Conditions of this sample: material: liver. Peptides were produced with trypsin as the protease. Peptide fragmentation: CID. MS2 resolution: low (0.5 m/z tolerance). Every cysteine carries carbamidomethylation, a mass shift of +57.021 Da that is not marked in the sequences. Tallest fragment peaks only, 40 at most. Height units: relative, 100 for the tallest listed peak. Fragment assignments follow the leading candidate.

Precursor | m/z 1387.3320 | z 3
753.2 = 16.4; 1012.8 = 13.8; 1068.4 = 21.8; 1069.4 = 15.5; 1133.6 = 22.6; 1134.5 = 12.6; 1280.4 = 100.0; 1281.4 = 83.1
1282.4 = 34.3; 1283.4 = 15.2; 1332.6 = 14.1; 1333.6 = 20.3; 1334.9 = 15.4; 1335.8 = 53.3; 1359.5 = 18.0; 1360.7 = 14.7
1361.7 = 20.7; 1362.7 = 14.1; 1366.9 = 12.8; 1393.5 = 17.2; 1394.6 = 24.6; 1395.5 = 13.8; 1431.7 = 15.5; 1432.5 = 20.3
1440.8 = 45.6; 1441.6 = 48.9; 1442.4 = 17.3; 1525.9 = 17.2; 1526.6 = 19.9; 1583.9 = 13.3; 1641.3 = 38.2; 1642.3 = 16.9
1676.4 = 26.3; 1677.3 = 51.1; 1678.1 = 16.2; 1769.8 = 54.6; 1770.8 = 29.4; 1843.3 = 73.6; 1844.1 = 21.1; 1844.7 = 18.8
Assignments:
y6: 753.2
y12: 1393.5
y17^2+: 1012.8
y19^2+: 1133.6
y23^2+: 1332.6
y27^2+: 1525.9
y30^2+: 1676.4
y31^2+: 1769.8
y32^2+: 1843.3
b24^2+: 1334.9
y9 or b20^2+: 1068.4
y11 or b12: 1280.4
b26-18^2+ or y25-18^2+: 1431.7
y25^2+ or b26^2+: 1440.8
Call: GGFTIFWADDGLDTGDLLLQKECDVLPDDTVSTLYNR [0.90]
Precursor error: +0.2 ppm; Intensity explained: 41%; Cleavages seen: 10 of 36; Stretches of unproven order: G1-I5, A8-D10, G11-T14, G15-L18, L19-Q20, K21-D24, L26-V31, S32-R37